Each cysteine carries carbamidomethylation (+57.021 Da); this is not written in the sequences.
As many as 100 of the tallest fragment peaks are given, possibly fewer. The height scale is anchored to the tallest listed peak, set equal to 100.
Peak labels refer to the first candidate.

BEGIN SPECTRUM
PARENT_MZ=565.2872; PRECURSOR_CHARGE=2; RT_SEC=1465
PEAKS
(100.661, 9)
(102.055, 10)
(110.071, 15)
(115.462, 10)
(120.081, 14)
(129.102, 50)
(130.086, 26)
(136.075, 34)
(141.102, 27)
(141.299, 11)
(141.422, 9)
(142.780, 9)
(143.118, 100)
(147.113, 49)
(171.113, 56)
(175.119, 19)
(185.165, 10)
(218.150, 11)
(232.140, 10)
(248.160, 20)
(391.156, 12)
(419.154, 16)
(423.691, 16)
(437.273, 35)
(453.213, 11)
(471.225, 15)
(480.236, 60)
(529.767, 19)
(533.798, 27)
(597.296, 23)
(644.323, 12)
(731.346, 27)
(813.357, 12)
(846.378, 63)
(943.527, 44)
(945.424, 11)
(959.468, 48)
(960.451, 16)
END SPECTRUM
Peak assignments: 147.113 y1 | 248.160 y2 | 644.323 y5 | 731.346 y6 | 846.378 y7 | 423.691 y7^2 | 959.468 y8 | 480.236 y8^2 | 529.767 y9^2 | 171.113 b2 | 129.102 y1-H2O | 130.086 y1-NH3 | 471.225 y8-H2O^2 | 143.118 a2 | 453.213 int IDSH | 110.071 immonium H
Interpretation: AVIDSHCVTK
Estimated confidence: 99%
Modifications: only the fixed ones
Formula: C47H80N14O16S
Calculated monoisotopic mass: 1128.5597 Da
Precursor error: +0.1 ppm
Bonds covered: 7 of 9
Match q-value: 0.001
Measured neutral mass: 1128.560 Da
Residues whose order the peaks leave open: H6-V8

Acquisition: This sample is of Marchantia polymorpha origin. Sample details: run type: fraction series; material: thallus with rhizoids; pooled conditions: Tak-1, Tak-2, Mpfer-1, Mpmri-1; extract: strong cation exchange fractionation; fraction: SCX fraction 7. Proteolysis: trypsin. Instrument: Q Exactive Plus, HCD.